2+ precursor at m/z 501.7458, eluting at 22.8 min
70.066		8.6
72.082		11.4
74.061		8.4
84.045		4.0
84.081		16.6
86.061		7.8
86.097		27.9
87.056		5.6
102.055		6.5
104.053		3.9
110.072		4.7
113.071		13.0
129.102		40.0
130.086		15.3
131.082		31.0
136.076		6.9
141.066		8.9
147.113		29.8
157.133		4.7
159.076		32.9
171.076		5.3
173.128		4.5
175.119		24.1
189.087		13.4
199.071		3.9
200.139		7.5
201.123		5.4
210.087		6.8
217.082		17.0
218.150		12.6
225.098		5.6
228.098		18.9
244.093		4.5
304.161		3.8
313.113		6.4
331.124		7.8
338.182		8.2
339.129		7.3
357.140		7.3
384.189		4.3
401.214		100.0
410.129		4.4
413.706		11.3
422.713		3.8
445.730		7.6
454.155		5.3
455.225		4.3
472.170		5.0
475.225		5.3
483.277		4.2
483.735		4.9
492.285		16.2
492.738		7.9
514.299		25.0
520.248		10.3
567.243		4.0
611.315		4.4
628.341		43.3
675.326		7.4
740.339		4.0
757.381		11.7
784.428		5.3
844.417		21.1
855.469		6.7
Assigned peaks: 175.12 y1 +R, 304.16 y2 +E, 401.21 y3 +P, 514.30 y4 +L, 628.34 y5 +N, 757.38 y6 +E, 844.42 y7 +S, 422.71 y7++, 159.08 b2 +GT, 384.19 y3-NH3, 611.32 y5-NH3, 413.71 y7-H2O++, 141.07 b2-H2O, 228.10 b3-H2O, 357.14 b4-H2O, 472.17 b5-NH3, 131.08 a2, 492.74 precursor-H2O++, 171.08 int(TS-H2O), 189.09 int(TS), 199.07 int(SE-H2O), 217.08 int(SE), 244.09 int(EN), 313.11 int(SEN-H2O), 331.12 int(SEN), 70.07 P immonium, 74.06 T immonium, 84.05 E-H2O immonium, 86.10 L/I immonium, 87.06 N immonium, 102.06 E immonium
Top candidate: GTSENLPER (99%)
Formula: C40H67N13O17
Cleavages seen: 7 of 8
Species: Homo sapiens
Residues the ladder does not order: G1-T2

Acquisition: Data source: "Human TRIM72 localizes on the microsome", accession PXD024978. The sample originates from Homo sapiens. Sample details: strain: HEK293T; material: TRIM72-bound microvesicle fraction (size exclusion chromatography); genotype: overexpression of 2xStrep-tagged human TRIM72; time: 48 h after transfection; extract: streptactin affinity purification and size exclusion fraction, FASP digest. Protease: trypsin. Acquired on Q Exactive with HCD.